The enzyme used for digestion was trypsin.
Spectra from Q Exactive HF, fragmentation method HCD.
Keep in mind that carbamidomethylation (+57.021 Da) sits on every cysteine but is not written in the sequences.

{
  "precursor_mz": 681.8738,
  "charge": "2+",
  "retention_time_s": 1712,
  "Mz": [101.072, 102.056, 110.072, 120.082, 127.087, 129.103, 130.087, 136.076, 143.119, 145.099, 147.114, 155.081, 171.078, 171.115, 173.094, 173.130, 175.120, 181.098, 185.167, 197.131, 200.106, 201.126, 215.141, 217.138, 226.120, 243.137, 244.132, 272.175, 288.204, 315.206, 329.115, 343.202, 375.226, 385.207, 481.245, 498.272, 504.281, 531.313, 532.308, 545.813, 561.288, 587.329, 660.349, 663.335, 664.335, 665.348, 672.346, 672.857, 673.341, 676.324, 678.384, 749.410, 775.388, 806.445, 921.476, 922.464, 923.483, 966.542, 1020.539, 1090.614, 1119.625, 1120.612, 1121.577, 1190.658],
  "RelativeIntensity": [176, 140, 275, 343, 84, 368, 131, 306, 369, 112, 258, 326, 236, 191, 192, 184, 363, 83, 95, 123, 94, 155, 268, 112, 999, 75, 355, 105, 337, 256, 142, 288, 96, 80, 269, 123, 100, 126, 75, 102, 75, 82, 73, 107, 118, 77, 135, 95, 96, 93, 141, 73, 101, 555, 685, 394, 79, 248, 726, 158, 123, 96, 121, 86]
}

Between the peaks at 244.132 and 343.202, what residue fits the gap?
They sit 99.070 apart, and that matches valine (V) (residue mass 99.068).

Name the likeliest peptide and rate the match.
ATAVVDGAFK(fo)EVK, 90%

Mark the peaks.
147.114  y1
375.226  y3
531.313  y4
678.384  y5
749.410  y6
806.445  y7
921.476  y8
1020.539  y9
1119.625  y10
1190.658  y11
173.094  b2
244.132  b3
343.202  b4
129.103  y1-H2O
130.087  y1-NH3
155.081  b2-H2O
226.120  b3-H2O
145.099  a2
315.206  a4
672.857  precursor-H2O++
673.341  precursor-NH3++
143.119  int(AV-CO)
171.115  int(AV)
102.056  immonium E
120.082  immonium F

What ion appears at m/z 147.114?
The ion at m/z 147.114 is y1, corresponding to the last residue (K), charge 1+.